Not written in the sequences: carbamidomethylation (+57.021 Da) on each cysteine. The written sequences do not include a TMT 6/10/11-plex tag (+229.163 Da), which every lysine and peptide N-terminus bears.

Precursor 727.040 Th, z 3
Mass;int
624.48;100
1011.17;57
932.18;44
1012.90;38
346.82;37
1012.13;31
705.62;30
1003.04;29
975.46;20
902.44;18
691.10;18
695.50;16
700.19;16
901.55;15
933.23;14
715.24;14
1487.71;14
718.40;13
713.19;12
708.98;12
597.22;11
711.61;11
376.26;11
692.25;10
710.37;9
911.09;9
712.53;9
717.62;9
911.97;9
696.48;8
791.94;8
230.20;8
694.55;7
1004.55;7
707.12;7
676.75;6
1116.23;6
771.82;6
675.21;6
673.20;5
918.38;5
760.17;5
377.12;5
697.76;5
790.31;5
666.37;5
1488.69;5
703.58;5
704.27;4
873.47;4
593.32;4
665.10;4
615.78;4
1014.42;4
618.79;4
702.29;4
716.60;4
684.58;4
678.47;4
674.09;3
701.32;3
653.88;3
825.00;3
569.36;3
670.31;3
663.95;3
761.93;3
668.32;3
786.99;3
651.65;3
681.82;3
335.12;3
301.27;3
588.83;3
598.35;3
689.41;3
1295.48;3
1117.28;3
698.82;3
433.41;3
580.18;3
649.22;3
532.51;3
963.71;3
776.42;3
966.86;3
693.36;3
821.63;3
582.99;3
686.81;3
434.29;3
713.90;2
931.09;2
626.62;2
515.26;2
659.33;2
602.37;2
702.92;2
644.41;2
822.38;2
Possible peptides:
* FGYYGDALQQDCRK - near certain, 99%
Molecular formula: C91[13C]8H149N23[15N]2O28S
Calculated mass: 2178.0934 Da
Share of listed intensity explained: 31%
Bonds covered: 8 of 13
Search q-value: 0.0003
Protein: Laminin subunit beta-1 (LAMB1, P07942)
Residues: 1014-1027
Order taken from the database: F1-G2, L8-D11, C12-R13
Fragment annotation:
  376.26 y1
  346.82 y3²⁺
  588.83 y7²⁺
  624.48 y8²⁺
  681.82 y9²⁺
  710.37 y10²⁺
  791.94 y11²⁺
  873.47 y12²⁺
  597.22 b3
  760.17 b4
  932.18 b6
  1487.71 b11
  515.26 y2-NH3
  790.31 y4-NH3
  918.38 y5-NH3
  598.35 b3 13C
  933.23 b6 13C
  1488.69 b11 13C

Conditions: The sample under study is from Homo sapiens. Sample conditions: run type: fraction series; material: hiPSC-derived pancreatic endocrine cells and adult pancreatic islets (mixed in TMT pool); extract: basic pH reversed-phase peptide fraction. Enzyme: trypsin. Instrument used: Orbitrap Fusion. Fragmentation used: CID. MS2 resolution: low (0.5 m/z tolerance).